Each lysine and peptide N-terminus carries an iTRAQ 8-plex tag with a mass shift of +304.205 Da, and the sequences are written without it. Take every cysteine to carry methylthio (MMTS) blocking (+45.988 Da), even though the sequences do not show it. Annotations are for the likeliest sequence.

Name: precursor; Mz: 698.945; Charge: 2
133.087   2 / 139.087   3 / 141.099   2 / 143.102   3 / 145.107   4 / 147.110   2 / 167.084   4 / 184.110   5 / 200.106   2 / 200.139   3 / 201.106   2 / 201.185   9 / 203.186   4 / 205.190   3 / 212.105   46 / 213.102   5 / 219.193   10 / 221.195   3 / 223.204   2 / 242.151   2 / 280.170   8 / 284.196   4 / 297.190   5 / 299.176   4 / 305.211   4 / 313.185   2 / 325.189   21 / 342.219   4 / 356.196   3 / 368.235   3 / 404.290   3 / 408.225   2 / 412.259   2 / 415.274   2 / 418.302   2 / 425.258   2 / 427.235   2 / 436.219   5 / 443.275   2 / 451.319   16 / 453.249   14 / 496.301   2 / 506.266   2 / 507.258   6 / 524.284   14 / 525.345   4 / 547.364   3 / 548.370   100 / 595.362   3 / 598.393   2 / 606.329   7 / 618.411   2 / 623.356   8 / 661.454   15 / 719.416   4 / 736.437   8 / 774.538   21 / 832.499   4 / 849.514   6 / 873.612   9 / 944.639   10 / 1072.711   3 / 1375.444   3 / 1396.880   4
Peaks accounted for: 451.32 = y1, 548.37 = y2, 661.45 = y3, 774.54 = y4, 623.36 = b3, 736.44 = b4, 849.51 = b5, 606.33 = b3-NH3, 719.42 = b4-NH3, 832.50 = b5-NH3, 595.36 = a3, 1396.88 = parent, 305.21 = tag ion
Best match: FGNILPK (95%)
Elemental formula: C52[13C]14H109N15[15N]2O15
Calculated monoisotopic mass: 1395.8699 Da
Matched intensity: 43%
Cleavages seen: 4 of 6
Taxon: Homo sapiens
Residues the ladder does not order: F1-N3

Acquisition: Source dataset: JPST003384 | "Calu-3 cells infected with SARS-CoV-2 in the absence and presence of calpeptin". The sample was obtained from Homo sapiens. The digest was prepared with trypsin. The mass spectrometer used for acquisition was TripleTOF 5600.